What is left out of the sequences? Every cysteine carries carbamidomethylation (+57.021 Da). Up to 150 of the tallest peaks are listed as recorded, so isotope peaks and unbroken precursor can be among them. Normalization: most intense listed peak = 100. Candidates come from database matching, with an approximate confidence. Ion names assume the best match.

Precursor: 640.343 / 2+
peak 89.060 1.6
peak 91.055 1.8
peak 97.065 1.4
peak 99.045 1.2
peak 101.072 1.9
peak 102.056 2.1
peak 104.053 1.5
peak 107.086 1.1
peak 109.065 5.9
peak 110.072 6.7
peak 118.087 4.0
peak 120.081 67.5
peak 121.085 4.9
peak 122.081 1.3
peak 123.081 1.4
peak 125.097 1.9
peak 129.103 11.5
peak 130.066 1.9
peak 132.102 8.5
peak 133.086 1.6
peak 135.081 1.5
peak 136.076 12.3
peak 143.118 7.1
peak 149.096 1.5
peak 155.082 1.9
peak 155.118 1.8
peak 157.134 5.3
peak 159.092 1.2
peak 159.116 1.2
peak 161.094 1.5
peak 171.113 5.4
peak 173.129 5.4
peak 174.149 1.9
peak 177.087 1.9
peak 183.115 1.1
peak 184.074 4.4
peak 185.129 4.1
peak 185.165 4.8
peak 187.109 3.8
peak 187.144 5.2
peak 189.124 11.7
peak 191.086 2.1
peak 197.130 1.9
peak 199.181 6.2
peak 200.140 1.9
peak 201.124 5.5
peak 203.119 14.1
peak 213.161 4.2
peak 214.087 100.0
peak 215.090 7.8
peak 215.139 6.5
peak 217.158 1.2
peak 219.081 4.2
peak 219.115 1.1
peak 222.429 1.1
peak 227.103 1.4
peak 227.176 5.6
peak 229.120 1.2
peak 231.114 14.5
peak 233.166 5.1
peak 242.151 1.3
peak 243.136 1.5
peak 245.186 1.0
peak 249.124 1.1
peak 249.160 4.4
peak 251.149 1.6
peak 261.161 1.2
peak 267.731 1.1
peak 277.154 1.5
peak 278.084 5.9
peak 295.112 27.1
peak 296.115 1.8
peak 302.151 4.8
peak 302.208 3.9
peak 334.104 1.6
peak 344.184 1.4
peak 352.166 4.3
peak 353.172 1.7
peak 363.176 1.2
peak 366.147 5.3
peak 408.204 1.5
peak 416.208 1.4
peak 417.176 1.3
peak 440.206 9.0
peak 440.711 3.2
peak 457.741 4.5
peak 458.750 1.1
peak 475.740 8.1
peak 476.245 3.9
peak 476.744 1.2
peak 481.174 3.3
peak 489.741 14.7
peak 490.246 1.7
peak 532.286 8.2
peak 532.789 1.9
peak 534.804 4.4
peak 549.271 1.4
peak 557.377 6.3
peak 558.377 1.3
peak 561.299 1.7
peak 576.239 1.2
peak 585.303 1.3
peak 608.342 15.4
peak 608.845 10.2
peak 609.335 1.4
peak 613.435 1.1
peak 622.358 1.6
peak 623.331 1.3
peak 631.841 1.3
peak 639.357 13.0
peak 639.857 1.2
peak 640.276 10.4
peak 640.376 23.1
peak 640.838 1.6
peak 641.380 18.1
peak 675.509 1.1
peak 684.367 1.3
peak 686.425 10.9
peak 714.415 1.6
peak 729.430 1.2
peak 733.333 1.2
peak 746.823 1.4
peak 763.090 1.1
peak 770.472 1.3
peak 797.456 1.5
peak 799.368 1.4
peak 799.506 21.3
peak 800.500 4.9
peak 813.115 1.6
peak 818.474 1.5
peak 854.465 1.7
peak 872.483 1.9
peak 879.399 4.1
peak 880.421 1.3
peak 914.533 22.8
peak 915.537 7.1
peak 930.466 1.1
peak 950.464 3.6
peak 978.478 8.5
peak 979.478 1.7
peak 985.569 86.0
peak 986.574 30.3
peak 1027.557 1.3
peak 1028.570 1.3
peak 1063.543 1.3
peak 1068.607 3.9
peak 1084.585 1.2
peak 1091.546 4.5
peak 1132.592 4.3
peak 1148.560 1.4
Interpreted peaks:
132.102: y1
189.124: y2
302.208: y3
557.377: y5
686.425: y6
799.506: y7
914.533: y8
985.569: y9
1132.592: y10
295.112: b2
366.147: b3
481.174: b4
879.399: b7
440.206: b7^2+
978.478: b8
489.741: b8^2+
1091.546: b9
171.113: y2-H2O
1068.607: y10-CH4SO
231.114: b2-CH4SO
302.151: b3-CH4SO
417.176: b4-CH4SO
1027.557: b9-CH4SO
1084.585: b10-CH4SO
608.342: p-CH4SO^2+
185.165: int VL-CO
191.086: int M[Oxidation]A-CO
201.124: int DL-CO
213.161: int VL
215.139: int LE-CO
219.081: int M[Oxidation]A
229.120: int DL
243.136: int LE
102.056: imm. E
104.053: imm. M
120.081: imm. F
121.085: imm. F M+1
296.115: b2 M+1
440.711: b7^2+ M+1
490.246: b8^2+ M+1
558.377: y5 M+1
608.845: p-CH4SO^2+ M+1
915.537: y8 M+1
979.478: b8 M+1
986.574: y9 M+1
1028.570: b9-CH4SO M+1
Possible peptides:
1) FM[Oxidation]ADLERVLGL, probability 0.99
Mods: oxidation on M2; Elemental formula: C57H94N14O17S; Theoretical neutral mass: 1278.6642 Da; Explained intensity: 52%; Backbone bonds with an ion: 10 of 10; Protein match: Protein Shroom1 (SHROOM1, Q2M3G4); Position in protein: 705-715; Measured neutral mass: 1278.671 Da; Residues the ladder does not order: none

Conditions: Source organism: Homo sapiens. The sample: material: glioblastoma cell line cells. The fragmentation method was HCD.